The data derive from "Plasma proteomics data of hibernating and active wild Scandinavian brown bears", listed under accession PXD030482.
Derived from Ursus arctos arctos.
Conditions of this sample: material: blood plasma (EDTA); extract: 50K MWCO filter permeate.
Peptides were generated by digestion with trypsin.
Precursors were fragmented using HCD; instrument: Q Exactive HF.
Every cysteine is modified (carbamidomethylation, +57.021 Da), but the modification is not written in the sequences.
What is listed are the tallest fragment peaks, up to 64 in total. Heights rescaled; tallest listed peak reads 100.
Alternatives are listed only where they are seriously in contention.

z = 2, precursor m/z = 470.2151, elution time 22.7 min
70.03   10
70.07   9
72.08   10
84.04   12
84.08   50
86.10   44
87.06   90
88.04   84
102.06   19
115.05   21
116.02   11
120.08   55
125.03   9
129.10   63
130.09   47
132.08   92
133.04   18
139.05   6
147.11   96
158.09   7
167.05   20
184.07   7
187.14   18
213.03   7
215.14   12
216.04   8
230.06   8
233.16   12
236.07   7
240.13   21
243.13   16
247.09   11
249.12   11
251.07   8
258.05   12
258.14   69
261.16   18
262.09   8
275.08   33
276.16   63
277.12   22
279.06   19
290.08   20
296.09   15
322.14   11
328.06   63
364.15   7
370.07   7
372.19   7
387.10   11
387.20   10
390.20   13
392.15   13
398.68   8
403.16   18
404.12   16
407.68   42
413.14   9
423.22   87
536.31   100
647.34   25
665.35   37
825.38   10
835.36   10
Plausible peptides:
1. NCELFEK, confident
Elemental formula: C40H62N10O14S
Calculated mass: 938.4168 Da
Intensity explained: 66%
Bond coverage: 6 of 6
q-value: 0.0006
Specificity: one end was not made by the enzyme
Order not shown by the fragments: none
Matched peaks:
70.03   10 [?]
70.07   9 [?]
72.08   10 [?]
84.04   12 [Imm-E-18]
84.08   50 [Imm-K-17]
86.10   44 [Imm-L/I]
87.06   90 [a1]
88.04   84 [?]
102.06   19 [Imm-E]
115.05   21 [?]
116.02   11 [?]
120.08   55 [Imm-F]
125.03   9 [?]
129.10   63 [y1-18]
130.09   47 [y1-17]
132.08   92 [?]
133.04   18 [Imm-C(cam)]
139.05   6 [?]
147.11   96 [y1]
158.09   7 [?]
167.05   20 [?]
184.07   7 [?]
187.14   18 [?]
213.03   7 [?]
215.14   12 [int(EL-28)]
216.04   8 [?]
230.06   8 [?]
233.16   12 [int(LF-28)]
236.07   7 [?]
240.13   21 [?]
243.13   16 [int(EL)]
247.09   11 [a2]
249.12   11 [int(FE-28)]
251.07   8 [?]
258.05   12 [b2-17]
258.14   69 [y2-18]
261.16   18 [int(LF)]
262.09   8 [int(CE-28)]
275.08   33 [b2]
276.16   63 [y2]
277.12   22 [int(FE)]
279.06   19 [?]
290.08   20 [int(CE)]
296.09   15 [?]
322.14   11 [?]
328.06   63 [?]
364.15   7 [?]
370.07   7 [?]
372.19   7 [int(ELF-18)]
387.10   11 [b3-17]
387.20   10 [?]
390.20   13 [int(ELF)]
392.15   13 [?]
398.68   8 [?]
403.16   18 [int(CEL)]
404.12   16 [b3]
407.68   42 [?]
413.14   9 [?]
423.22   87 [y3]
536.31   100 [y4]
647.34   25 [y5-18]
665.35   37 [y5]
825.38   10 [y6]
835.36   10 [?]